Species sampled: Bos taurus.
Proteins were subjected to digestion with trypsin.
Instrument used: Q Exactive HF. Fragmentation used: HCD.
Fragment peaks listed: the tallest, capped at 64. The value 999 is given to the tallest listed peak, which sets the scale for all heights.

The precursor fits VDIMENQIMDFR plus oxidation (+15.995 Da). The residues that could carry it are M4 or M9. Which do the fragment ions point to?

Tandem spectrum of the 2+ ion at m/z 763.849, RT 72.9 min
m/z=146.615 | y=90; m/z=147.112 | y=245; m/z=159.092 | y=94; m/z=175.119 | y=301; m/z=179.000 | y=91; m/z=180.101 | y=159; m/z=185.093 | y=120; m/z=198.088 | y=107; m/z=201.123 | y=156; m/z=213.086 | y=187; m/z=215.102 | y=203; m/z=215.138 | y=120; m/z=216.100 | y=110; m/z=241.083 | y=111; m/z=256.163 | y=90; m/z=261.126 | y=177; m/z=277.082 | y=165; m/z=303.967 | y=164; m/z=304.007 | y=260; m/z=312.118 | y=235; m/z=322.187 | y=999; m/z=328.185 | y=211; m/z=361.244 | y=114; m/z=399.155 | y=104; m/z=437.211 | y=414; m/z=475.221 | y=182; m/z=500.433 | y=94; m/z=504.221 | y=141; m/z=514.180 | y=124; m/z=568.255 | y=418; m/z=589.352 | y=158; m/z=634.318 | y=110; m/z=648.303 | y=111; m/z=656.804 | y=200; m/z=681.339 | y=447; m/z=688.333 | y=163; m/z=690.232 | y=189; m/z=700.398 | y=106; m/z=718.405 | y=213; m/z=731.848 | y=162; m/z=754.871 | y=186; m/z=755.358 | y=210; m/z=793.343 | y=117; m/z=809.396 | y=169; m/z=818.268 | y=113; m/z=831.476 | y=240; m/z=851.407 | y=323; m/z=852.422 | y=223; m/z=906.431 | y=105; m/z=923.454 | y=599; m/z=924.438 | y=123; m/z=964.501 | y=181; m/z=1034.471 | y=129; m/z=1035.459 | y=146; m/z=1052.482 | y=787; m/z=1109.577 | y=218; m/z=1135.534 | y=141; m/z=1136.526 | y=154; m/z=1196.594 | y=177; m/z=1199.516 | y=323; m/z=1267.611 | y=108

The evidence from y4 at 568.255, y5 at 681.339 and y8 at 1052.482 fits M4 and not M9. The modified residue is M4: VDIM[+15.9949]ENQIMDFR.

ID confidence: highly likely
Peak identities: 175.119 y1, 215.102 b2, 261.126 int. IM[+15.9949], 277.082 int. M[+15.9949]E, 322.187 y2, 328.185 b3, 437.211 y3, 475.221 b4, 568.255 y4, 656.804 y10++, 681.339 y5, 731.848 prec-CH4SO++, 809.396 y6, 1034.471 y8-H2O, 1035.459 y8-NH3, 1052.482 y8, 1199.516 y9
Likely co-fragmented peptide: EEASDYLELDTIK (2+), giving 147.112 y1, 361.244 y3, 589.352 y5, 831.476 y7, 1109.577 y9